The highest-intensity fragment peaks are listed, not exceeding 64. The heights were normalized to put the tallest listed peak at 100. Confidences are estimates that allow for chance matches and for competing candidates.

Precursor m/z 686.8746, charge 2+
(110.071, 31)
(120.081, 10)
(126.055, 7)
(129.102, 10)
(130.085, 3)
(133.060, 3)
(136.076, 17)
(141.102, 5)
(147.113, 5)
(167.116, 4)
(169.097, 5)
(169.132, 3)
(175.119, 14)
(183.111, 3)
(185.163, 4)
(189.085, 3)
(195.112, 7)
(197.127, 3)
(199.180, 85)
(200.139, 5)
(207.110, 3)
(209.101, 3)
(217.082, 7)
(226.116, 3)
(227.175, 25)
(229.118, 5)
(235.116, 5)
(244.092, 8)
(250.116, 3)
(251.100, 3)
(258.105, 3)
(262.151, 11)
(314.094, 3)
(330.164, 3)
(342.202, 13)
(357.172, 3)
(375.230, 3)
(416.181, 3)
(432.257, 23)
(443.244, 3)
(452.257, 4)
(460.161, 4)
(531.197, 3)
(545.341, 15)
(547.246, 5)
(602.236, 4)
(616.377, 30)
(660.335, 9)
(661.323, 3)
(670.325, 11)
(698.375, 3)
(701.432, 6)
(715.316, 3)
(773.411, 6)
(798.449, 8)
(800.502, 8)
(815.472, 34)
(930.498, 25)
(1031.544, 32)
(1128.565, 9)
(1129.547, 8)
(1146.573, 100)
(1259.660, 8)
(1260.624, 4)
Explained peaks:
y1	175.119
int(DT-CO)	189.085
a2	199.180
int(DT)	217.082
b2	227.175
int(ID)	229.118
int(DQ)	244.092
y2	262.151
int(IDT)	330.164
b3	342.202
y3	375.230
y4	432.257
b4	443.244
y5	545.341
y6	616.377
y8-NH3	798.449
y8	815.472
y9	930.498
y10	1031.544
y11-H2O	1128.565
y11-NH3	1129.547
y11	1146.573
y12	1259.660
Interpretation: IIDTDQAALGISR, high
Modifications: none
Matched intensity: 67%
Backbone bonds with an ion: 11 of 12
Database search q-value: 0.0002
Neutral mass: 1371.735 Da

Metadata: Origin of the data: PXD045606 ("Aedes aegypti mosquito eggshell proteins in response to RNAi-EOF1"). Organism(s): Aedes aegypti aegypti. Conditions of this sample: material: eggshell from mature ovarian follicles; extract: 6 M guanidine hydrochloride extraction, gel band; time: 4 days after blood meal. Peptides were produced with trypsin as the protease. The mass spectrometer was Q Exactive Plus.